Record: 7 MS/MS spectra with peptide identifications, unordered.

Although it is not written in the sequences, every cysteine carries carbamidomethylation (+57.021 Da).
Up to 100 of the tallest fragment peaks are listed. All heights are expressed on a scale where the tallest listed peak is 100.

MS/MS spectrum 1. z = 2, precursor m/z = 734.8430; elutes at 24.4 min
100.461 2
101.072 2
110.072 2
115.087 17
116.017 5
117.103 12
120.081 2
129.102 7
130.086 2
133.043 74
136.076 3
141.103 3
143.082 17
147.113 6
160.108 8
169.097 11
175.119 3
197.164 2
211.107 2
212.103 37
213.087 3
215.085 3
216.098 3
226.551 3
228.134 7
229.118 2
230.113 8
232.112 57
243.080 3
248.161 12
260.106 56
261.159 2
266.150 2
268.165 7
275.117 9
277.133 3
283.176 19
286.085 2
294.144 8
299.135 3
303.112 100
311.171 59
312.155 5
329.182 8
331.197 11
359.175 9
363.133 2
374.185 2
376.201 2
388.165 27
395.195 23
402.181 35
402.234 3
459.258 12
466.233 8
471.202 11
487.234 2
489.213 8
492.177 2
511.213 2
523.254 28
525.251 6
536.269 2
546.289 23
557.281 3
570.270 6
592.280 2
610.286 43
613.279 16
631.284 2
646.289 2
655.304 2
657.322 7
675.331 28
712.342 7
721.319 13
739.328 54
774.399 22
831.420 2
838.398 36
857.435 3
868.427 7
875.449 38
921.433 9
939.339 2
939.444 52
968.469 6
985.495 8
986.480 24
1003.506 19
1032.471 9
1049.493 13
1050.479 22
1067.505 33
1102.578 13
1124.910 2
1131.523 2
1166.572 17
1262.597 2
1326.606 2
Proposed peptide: [Carbamyl]-VCVQTVESGAM[Oxidation]TK (90%)
Matched peaks: b2+ 303.112; immonium C(cam) 133.043; VQT-H2O internal 311.171; CV-CO internal 232.112; CV internal 260.106; y7+ 739.328; y9+ 939.444; y6+ 610.286; y9-CH4SO+ 875.449; QT-H2O internal 212.103; y8+ 838.398; b3+ 402.181; y10+ 1067.505; y5+ 523.254; y7-CH4SO+ 675.331; CVQ internal 388.165; y3+ 395.195; y6-CH4SO+ 546.289; y10-NH3+ 1050.479; y8-CH4SO+ 774.399; y10-CH4SO+ 1003.506; y11+ 1166.572; a1+ 115.087; b1+ 143.082; b5-H2O+ 613.279; y10-H2O+ 1049.493; y11-CH4SO+ 1102.578; y7-H2O+ 721.319; y2+ 248.161; y5-CH4SO+ 459.258; y3-CH4SO+ 331.197; a2+ 275.117; y9-H2O+ 921.433; CVQT internal 489.213; VQT internal 329.182; y4+ 466.233; QT internal 230.113; y1-H2O+ 129.102; b6-H2O+ 712.342; VQ internal 228.134; y10-H2O++ 525.251; y1+ 147.113; y4-CH4SO+ 402.234; SGA internal 216.098; SGAM[Oxidation] internal 363.133; b5+ 631.284; y1-NH3+ 130.086; immonium Q 101.072; a3+ 374.185; VE-H2O internal 211.107; y12-CH4SO+ 1262.597; y12+ 1326.606; VE internal 229.118; y6-H2O+ 592.280

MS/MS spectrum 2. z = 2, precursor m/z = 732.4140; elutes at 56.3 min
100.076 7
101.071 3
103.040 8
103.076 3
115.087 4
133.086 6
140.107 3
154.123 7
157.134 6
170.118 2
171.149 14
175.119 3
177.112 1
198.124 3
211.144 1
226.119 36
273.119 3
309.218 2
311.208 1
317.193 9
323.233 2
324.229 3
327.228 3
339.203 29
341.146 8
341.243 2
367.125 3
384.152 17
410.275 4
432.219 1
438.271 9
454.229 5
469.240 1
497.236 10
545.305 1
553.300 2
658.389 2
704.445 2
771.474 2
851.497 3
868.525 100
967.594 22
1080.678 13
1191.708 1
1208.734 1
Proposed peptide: [Carbamyl]-DPQLVPILIDAAR (85%)
Matched peaks: y8+ 868.525; PQ internal 226.119; PQL internal 339.203; y9+ 967.594; b3+ 384.152; y10+ 1080.678; b4+ 497.236; y3+ 317.193; PQLV internal 438.271; y8-NH3+ 851.497; immonium Q 101.071; PQ-CO internal 198.124; y1+ 175.119; PIL internal 324.229; b3-NH3+ 367.125; y7+ 771.474; y6+ 658.389; y11+ 1208.734; y11-NH3+ 1191.708; PI internal 211.144; y5+ 545.305; y4+ 432.219; a4+ 469.240

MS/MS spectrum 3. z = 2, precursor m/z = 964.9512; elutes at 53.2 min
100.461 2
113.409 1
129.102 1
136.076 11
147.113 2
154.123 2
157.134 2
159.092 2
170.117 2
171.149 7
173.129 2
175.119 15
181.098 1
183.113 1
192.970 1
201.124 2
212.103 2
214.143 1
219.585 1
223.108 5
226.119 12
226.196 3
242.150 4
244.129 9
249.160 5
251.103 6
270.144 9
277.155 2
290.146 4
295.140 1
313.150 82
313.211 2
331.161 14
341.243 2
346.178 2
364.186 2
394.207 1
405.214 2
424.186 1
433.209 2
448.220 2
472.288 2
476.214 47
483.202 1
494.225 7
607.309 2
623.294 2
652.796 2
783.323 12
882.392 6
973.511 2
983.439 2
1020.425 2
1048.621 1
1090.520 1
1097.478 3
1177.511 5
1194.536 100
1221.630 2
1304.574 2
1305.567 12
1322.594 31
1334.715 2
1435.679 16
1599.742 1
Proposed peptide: [Carbamyl]-SISYIQPNTVCFWDR (90%)
Matched peaks: y9+ 1194.536; b3-H2O+ 313.150; b4-H2O+ 476.214; y10+ 1322.594; y11+ 1435.679; y1+ 175.119; b3+ 331.161; b2-H2O+ 226.119; y5+ 783.323; y10-NH3+ 1305.567; immonium Y 136.076; b2+ 244.129; b4+ 494.225; SY internal 251.103; y6+ 882.392; y9-NH3+ 1177.511; SY-CO internal 223.108; YI-CO internal 249.160; IQ internal 242.150; y2+ 290.146; y8+ 1097.478; y7+ 983.439; y10-H2O+ 1304.574; y4+ 623.294; ISY internal 364.186; ISY-H2O internal 346.178; y10-H2O++ 652.796; PN internal 212.103; b5+ 607.309; IS internal 201.124; immonium W 159.092; YI internal 277.155; YIQ internal 405.214; IS-CO internal 173.129; IS-H2O internal 183.113

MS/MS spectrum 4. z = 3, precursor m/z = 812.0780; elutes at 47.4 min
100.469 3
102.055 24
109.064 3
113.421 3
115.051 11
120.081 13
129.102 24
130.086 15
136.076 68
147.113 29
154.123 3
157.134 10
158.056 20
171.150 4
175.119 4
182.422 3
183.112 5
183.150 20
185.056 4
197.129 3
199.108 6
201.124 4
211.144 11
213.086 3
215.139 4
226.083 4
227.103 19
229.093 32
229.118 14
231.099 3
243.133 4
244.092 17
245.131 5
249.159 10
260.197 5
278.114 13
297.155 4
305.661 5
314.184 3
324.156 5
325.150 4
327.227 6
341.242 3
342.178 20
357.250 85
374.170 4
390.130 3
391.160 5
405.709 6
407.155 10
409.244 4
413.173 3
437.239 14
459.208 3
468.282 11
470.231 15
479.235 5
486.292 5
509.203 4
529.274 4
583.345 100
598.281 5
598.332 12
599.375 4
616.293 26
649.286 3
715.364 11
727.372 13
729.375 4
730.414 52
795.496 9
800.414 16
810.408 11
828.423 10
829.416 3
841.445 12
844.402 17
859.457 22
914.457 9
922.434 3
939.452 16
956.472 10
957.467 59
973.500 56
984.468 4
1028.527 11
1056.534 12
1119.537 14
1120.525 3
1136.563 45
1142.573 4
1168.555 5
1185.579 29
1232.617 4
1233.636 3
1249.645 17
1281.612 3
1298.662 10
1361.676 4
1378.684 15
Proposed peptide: [Carbamyl]-NALKQETEVELYNEFPEPIK (85%)
Matched peaks: y5+ 583.345; y3+ 357.250; immonium Y 136.076; b8+ 957.467; y8+ 973.500; y6+ 730.414; y9+ 1136.563; b2+ 229.093; b10+ 1185.579; y1+ 147.113; immonium E 102.055; y1-H2O+ 129.102; y7+ 859.457; PI-CO internal 183.150; b1+ 158.056; b3+ 342.178; PE internal 227.103; NE internal 244.092; b14-NH3++ 844.402; y10+ 1249.645; b8-H2O+ 939.452; b8-H2O++ 470.231; y11+ 1378.684; y1-NH3+ 130.086; EV internal 229.118; PEPI internal 437.239; y9-NH3+ 1119.537; immonium F 120.081; b6+ 727.372; YN internal 278.114; b9+ 1056.534; y7-H2O+ 841.445; b5+ 598.332; PI internal 211.144; y4-H2O+ 468.282; b7-H2O+ 810.408; y8-NH3+ 956.472; b7+ 828.423; YNE internal 407.155; b11+ 1298.662; b7-H2O++ 405.709; PE-CO internal 199.108; b8++ 479.235; PEP internal 324.156; y2+ 260.197; b10-NH3+ 1168.555; FP internal 245.131; y4+ 486.292; NEF internal 391.160; NE-H2O internal 226.083; b3-NH3+ 325.150; y11-NH3+ 1361.676; EL internal 243.133; EV-CO internal 201.124; y10-NH3+ 1232.617; EL-CO internal 215.139; EFP internal 374.170; ET internal 231.099; a3+ 314.184; ET-H2O internal 213.086; ETEV internal 459.208

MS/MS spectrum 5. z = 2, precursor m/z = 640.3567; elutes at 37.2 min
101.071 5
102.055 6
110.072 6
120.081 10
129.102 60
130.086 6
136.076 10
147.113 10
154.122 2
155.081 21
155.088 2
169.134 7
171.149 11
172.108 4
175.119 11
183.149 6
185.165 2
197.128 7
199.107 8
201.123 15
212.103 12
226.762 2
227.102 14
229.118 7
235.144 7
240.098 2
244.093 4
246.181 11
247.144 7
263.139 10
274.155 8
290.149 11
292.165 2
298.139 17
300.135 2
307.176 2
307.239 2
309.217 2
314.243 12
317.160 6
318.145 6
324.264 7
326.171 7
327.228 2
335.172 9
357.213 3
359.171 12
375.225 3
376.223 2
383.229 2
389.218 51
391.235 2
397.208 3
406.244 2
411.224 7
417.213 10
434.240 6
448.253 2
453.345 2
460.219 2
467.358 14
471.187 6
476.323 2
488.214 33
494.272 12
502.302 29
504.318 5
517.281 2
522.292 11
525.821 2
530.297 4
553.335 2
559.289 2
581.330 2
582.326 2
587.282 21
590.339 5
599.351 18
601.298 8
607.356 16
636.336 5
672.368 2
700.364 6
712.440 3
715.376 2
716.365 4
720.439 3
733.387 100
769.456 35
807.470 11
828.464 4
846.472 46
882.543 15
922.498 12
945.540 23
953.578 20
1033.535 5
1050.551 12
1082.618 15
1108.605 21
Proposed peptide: [Carbamyl]-KYVLPNFEVK (85%)
Matched peaks: y6+ 733.387; y1-H2O+ 129.102; y7+ 846.472; PNFE internal 488.214; y8+ 945.540; y9+ 1108.605; PNFEV internal 587.282; PNF internal 359.171; y2+ 246.181; y4+ 522.292; immonium Y 136.076; immonium F 120.081; b3-NH3+ 417.213; y1+ 147.113; b2+ 335.172; b2-H2O+ 317.160; b2-NH3+ 318.145; immonium E 102.055; y1-NH3+ 130.086; b3+ 434.240; y5+ 636.336; y7-H2O+ 828.464; b4-NH3+ 530.297; y6-NH3+ 716.365; b1+ 172.108; y3-H2O+ 357.213; y3+ 375.225; a2+ 307.176; y6-H2O+ 715.376; a3+ 406.244; YVL internal 376.223

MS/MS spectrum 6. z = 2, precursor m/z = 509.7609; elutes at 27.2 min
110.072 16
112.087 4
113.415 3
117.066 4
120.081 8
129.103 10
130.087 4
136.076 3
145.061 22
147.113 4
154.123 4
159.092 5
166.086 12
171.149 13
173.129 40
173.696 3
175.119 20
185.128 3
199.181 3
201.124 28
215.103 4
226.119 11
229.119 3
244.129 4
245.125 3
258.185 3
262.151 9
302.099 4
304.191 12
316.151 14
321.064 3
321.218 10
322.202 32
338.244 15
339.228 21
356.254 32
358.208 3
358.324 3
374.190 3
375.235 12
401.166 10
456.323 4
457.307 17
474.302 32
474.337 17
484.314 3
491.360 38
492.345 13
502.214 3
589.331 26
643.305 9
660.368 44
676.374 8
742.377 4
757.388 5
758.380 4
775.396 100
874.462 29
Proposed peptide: [Carbamyl]-TVDADVLSR (85%)
Matched peaks: y7+ 775.396; y6+ 660.368; LS-CO internal 173.129; y4+ 474.302; y8+ 874.462; LS internal 201.124; y5+ 589.331; b1+ 145.061; y1+ 175.119; y3+ 375.235; b2-H2O+ 226.119; VDAD internal 401.166; y2+ 262.151; a1+ 117.066; DAD internal 302.099; immonium R-NH3 112.087; VD internal 215.103; b2+ 244.129; y2-NH3+ 245.125; y3-NH3+ 358.208

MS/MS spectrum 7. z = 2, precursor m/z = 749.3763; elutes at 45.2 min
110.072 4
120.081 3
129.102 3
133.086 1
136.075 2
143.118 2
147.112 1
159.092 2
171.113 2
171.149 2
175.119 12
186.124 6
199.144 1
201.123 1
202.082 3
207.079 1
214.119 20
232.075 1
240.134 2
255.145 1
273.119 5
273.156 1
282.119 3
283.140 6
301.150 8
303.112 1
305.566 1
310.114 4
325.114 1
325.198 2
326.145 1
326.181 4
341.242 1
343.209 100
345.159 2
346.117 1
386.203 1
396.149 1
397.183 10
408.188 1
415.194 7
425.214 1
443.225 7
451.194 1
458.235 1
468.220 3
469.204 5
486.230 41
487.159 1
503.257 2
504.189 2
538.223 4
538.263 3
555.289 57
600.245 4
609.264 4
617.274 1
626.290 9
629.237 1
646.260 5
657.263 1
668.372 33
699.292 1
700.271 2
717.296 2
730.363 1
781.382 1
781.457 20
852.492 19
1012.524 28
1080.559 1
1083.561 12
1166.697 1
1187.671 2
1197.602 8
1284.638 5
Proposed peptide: [Carbamyl]-GLSNACALLPDPAR (85%)
Matched peaks: y3+ 343.209; y5+ 555.289; b5+ 486.230; y6+ 668.372; y9+ 1012.524; y7+ 781.457; b2+ 214.119; y8+ 852.492; y10+ 1083.561; y1+ 175.119; b4-H2O+ 397.183; y11+ 1197.602; b3+ 301.150; b4+ 415.194; a2+ 186.124; b3-H2O+ 283.140; b6+ 646.260; SNA internal 273.119; y12+ 1284.638; b5-NH3+ 469.204; y3-NH3+ 326.181; SN internal 202.082; y5-NH3+ 538.263; b5-H2O+ 468.220; b7-NH3+ 700.271; b7+ 717.296; CAL internal 345.159; y3-H2O+ 325.198; NAC internal 346.117; LSNA internal 386.203; y4+ 458.235; b6-NH3+ 629.237; LS internal 201.123; a3+ 273.156; AC internal 232.075; b7-H2O+ 699.292; ACA internal 303.112

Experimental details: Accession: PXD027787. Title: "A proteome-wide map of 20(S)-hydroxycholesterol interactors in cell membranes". Derived from Mus musculus. A biotinylated, photoreactive chemoproteomics probe mimicking the osteogenic oxysterol 20(S)-hydroxycholesterol was used to map its protein interactors in membranes of living mouse fibroblasts. Probe pulldowns with competition by 20(S)-hydroxycholesterol and related sterols were quantified by TMT multiplexing or label-free analysis. Sample details: strain: NIH3T3; material: cell lysate; extract: biotinylated 20(S)-hydroxycholesterol probe pulldown. The enzyme used for digestion was trypsin. The data were collected using HCD fragmentation.